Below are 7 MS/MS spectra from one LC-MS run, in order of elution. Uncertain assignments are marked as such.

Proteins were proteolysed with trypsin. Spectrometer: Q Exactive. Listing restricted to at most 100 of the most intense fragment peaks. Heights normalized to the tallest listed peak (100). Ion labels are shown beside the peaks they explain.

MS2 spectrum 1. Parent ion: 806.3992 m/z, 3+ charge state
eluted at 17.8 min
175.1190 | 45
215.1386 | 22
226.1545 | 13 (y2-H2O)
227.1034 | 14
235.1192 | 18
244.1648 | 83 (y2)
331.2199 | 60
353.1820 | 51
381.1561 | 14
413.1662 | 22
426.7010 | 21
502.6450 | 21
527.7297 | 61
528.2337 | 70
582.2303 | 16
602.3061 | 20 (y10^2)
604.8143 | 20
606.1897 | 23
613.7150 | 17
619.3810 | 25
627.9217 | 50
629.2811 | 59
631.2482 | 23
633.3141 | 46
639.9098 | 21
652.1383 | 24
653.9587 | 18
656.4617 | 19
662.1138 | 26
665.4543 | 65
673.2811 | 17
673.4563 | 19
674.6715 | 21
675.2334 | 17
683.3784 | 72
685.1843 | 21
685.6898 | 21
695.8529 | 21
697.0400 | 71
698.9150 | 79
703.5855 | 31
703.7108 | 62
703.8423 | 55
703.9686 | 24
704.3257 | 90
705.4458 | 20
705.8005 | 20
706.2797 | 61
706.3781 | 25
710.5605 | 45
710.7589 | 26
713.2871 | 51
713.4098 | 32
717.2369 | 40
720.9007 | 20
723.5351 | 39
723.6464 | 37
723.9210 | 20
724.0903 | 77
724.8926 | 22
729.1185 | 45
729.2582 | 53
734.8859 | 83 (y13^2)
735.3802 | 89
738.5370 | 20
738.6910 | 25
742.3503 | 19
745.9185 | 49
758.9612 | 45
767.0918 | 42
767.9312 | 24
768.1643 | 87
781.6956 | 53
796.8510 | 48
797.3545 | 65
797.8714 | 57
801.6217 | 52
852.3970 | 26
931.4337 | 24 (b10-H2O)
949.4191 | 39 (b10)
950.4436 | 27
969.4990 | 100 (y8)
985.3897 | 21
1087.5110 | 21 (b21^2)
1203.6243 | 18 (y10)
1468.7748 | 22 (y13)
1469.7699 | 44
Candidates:
  APEGEAAHSVPPAPHPVRDEEPK - uncertain, 60%

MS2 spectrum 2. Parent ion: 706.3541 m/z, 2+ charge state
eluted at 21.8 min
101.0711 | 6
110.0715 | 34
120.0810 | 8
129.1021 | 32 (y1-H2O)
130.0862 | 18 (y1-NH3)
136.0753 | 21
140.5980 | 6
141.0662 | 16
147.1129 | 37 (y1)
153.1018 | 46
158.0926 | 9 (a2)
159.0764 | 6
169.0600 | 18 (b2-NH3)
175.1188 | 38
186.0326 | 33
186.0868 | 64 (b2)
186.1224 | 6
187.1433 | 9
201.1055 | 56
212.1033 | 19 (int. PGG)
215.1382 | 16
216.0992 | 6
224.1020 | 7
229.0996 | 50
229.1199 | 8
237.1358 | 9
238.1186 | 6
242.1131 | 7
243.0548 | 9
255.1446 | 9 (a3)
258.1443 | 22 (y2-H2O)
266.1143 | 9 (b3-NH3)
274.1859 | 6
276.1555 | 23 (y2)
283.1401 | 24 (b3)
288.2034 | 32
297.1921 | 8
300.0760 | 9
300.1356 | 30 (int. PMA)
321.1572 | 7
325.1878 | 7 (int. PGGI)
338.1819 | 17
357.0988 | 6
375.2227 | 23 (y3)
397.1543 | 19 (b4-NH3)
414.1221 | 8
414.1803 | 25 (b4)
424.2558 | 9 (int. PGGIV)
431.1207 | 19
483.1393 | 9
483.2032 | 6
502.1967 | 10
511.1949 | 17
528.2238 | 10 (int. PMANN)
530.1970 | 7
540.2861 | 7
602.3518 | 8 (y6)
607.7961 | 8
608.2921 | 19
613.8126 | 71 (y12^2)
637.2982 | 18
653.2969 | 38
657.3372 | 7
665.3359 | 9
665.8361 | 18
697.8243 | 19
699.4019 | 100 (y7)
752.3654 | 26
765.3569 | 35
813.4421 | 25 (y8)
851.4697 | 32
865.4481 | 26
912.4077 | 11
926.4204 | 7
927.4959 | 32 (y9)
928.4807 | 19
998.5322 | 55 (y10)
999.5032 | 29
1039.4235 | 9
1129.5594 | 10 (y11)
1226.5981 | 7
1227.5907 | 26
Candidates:
  ANPMANNPGGIVEK - secure, 99%
Chemical formula: C59H98N18O20S; Backbone bonds with an ion: 10 of 13; Order not fixed by the main ion series: A1-N2, G9-I11

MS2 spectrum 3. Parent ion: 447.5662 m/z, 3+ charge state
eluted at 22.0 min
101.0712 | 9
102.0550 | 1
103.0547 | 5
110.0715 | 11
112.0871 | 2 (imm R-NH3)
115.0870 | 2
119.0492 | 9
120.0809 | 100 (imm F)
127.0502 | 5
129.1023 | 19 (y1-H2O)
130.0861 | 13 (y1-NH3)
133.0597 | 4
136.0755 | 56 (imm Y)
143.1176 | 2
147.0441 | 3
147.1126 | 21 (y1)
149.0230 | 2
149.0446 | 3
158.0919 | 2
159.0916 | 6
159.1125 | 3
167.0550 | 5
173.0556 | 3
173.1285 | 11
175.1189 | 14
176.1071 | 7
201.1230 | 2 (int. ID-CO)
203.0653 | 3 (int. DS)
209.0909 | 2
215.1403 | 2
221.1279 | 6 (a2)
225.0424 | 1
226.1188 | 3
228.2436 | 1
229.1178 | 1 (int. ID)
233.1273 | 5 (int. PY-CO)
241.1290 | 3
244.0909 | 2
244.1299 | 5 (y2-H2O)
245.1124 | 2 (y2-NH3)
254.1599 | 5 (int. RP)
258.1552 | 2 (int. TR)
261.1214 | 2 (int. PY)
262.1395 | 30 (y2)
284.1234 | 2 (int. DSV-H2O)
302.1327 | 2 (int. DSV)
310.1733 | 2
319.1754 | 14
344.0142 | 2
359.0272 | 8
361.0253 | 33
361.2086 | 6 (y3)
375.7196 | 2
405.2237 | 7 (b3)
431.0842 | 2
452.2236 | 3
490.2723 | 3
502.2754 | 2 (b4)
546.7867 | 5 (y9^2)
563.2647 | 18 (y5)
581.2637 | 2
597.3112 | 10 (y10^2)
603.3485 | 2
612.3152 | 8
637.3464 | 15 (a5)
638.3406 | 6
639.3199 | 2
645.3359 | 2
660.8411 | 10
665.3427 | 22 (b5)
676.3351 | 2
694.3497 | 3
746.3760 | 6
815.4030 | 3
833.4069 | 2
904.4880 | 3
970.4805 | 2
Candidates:
  FTRPYIDSVDK - secure, 99%
Chemical formula: C61H93N15O19; Backbone bonds with an ion: 9 of 10; Order not fixed by the main ion series: D7-S8

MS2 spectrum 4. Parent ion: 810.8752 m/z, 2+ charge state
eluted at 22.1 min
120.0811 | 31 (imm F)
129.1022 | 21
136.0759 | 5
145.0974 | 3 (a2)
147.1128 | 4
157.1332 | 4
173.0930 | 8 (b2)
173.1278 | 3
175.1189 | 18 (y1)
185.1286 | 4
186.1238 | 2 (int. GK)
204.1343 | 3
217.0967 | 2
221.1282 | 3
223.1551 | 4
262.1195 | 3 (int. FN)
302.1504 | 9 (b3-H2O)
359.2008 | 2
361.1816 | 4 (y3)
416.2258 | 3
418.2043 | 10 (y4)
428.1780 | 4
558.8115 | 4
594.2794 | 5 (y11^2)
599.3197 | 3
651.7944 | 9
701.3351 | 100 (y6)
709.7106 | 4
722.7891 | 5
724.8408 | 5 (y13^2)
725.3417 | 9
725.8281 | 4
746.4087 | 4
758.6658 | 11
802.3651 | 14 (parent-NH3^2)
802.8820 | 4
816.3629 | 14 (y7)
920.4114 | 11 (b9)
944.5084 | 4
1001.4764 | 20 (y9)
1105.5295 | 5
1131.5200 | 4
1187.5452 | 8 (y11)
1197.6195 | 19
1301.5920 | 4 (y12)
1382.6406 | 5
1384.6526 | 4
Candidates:
  ATFNGEGKDPWGGER - secure, 99%
Chemical formula: C70H101N21O24; Backbone bonds with an ion: 9 of 14; Order not fixed by the main ion series: A1-T2, G5-E6, G7-K8, P10-W11, G13-E14

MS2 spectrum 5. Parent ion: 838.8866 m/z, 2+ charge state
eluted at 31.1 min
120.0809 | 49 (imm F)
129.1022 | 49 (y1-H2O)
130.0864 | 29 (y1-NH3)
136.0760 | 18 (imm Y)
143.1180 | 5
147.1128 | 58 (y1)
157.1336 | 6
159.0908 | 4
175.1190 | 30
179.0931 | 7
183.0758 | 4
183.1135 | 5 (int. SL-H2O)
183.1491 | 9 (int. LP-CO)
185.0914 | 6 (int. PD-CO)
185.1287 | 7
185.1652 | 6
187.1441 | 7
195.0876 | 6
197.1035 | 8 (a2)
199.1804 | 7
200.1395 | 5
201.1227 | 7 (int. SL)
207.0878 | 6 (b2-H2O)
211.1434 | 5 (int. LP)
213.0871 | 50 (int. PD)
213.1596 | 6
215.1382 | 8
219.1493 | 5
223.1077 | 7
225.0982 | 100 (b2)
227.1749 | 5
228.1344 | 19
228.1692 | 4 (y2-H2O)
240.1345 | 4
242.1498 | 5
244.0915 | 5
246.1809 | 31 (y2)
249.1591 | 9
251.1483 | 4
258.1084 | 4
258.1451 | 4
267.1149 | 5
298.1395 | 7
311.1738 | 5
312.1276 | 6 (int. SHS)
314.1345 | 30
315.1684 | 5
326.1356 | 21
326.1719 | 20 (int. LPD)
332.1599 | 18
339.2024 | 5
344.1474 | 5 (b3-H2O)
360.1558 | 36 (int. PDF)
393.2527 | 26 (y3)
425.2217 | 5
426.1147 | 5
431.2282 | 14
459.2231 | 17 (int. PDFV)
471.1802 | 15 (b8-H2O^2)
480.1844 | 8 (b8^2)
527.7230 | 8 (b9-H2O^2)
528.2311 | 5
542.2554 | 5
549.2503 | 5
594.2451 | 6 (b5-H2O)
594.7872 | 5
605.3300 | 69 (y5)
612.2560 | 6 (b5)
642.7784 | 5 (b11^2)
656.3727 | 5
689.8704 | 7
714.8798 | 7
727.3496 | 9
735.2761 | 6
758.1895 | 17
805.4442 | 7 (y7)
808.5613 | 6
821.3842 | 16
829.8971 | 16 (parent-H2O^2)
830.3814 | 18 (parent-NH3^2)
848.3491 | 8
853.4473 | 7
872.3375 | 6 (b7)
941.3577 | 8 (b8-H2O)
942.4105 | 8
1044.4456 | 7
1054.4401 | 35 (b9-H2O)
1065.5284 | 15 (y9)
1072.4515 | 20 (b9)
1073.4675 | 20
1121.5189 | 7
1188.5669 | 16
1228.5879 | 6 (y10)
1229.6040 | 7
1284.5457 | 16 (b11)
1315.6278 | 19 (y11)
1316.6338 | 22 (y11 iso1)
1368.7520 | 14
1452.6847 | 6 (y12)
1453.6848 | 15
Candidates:
  HSHSYMESLPDFVK - secure, 99%
Chemical formula: C75H109N19O23S; Backbone bonds with an ion: 10 of 13; Order not fixed by the main ion series: H1-S2, M6-E7, P10-D11

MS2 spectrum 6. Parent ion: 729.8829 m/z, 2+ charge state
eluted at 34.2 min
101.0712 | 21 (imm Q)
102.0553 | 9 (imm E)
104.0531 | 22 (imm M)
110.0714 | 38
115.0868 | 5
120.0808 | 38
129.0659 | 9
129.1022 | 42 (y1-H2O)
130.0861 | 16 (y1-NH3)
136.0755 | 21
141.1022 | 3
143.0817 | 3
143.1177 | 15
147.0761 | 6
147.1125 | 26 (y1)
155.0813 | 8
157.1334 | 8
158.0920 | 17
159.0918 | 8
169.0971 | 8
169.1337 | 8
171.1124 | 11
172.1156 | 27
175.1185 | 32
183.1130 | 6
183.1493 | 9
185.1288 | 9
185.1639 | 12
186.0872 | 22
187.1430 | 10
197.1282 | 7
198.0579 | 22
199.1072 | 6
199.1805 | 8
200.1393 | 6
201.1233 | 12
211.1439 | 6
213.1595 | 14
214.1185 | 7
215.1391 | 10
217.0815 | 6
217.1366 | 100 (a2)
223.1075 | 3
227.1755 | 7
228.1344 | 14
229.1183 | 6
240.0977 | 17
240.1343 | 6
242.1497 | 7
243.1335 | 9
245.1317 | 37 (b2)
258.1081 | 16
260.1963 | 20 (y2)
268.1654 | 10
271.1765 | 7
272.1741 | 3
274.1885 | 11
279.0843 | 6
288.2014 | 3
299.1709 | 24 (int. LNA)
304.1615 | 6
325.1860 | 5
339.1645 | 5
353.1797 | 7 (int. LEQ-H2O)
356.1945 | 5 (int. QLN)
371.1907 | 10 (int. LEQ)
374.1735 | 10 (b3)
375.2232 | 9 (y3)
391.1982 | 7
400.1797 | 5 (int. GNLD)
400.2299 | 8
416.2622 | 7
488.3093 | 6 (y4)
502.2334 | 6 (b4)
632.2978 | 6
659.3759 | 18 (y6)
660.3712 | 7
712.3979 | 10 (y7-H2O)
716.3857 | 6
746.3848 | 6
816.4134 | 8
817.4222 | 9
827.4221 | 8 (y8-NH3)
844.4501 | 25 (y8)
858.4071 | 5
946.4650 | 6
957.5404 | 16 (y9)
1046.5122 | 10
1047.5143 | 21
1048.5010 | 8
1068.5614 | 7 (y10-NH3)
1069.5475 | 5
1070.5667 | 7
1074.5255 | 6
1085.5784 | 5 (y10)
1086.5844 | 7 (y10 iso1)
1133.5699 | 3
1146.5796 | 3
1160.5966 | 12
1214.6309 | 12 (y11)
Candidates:
  MLEQLNAGNLDLK - favoured, 65%
  MIEQLNAGNLDLK - outside chance, 35%
I/L variants: identical fragment masses.

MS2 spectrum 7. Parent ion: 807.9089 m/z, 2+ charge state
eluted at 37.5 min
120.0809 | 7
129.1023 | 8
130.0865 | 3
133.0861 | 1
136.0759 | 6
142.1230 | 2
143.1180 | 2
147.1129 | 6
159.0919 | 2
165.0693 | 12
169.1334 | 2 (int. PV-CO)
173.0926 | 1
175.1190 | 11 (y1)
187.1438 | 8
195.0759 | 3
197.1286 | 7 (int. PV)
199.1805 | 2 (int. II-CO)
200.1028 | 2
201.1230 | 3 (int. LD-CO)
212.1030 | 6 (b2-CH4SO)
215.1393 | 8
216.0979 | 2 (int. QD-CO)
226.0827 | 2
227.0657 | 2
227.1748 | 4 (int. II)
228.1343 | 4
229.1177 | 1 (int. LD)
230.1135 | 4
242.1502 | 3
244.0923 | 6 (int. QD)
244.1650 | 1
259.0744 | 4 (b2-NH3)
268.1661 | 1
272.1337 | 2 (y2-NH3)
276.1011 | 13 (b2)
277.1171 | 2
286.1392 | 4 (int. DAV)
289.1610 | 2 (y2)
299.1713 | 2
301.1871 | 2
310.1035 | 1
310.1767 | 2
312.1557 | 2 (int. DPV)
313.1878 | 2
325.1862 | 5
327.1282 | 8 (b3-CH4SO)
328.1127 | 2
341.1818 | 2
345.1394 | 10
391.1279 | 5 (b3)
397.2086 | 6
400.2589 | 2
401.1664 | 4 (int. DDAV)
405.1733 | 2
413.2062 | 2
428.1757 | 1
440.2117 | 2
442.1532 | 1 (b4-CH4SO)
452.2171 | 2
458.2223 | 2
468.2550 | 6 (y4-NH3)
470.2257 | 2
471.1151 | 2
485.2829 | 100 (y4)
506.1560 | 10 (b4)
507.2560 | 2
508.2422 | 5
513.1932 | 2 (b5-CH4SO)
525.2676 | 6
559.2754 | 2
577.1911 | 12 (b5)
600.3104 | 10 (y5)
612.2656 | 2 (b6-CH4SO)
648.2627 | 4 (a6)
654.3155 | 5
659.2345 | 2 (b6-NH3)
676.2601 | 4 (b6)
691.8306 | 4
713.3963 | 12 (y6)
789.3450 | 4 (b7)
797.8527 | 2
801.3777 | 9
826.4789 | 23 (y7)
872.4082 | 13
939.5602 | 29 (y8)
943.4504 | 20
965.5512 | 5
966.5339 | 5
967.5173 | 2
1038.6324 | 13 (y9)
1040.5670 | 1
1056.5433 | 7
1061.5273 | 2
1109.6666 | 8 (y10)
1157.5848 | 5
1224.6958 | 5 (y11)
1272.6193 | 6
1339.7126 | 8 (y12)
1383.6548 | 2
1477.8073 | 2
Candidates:
  M(ox)QDDAVIILDPVNR - secure, 99%
Chemical formula: C68H115N19O24S; Backbone bonds with an ion: 11 of 13; Order not fixed by the main ion series: M1-Q2, P11-V12